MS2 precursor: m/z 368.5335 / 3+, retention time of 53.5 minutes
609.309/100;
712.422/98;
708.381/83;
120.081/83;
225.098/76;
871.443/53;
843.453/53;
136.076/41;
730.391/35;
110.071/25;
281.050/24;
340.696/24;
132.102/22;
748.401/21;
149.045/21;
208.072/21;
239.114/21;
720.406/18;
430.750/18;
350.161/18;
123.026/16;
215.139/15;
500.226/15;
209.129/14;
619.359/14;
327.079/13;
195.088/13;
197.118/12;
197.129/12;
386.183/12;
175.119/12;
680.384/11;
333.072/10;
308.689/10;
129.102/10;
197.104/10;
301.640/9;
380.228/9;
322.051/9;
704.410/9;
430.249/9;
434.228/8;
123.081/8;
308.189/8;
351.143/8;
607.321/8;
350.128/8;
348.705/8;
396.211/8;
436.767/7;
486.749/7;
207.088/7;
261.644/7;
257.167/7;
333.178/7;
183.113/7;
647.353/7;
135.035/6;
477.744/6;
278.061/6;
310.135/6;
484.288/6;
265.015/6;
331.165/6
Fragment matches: immonium H 110.071; y1 132.102; immonium Y 136.076; a2 197.104; b2-H2O 207.088; y2-H2O 215.139; b2 225.098; y3 396.211; b8-H2O^2 477.744; int(IDRV) 484.288; b8^2 486.749; b5 609.309; a6 680.384; b6 708.381; y6-H2O 748.401; a7 843.453; b7 871.443
Leading candidate: SHIDRVYTL (high, 99%)
Molecular formula: C49H78N14O15 | Calculated monoisotopic mass: 1102.5771 Da | Mass error: +1.4 ppm | Share of listed intensity explained: 43% | Neutral mass: 1102.579 Da

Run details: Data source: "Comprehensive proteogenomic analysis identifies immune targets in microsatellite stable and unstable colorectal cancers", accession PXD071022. Sample: Homo sapiens. Sample conditions: material: primary tumor tissue (colon); clinical group: colorectal adenocarcinoma; extract: HLA class I peptides (W6/32 immunoprecipitation). No protease step here; the peptides were measured undigested. The data come from Orbitrap Ascend.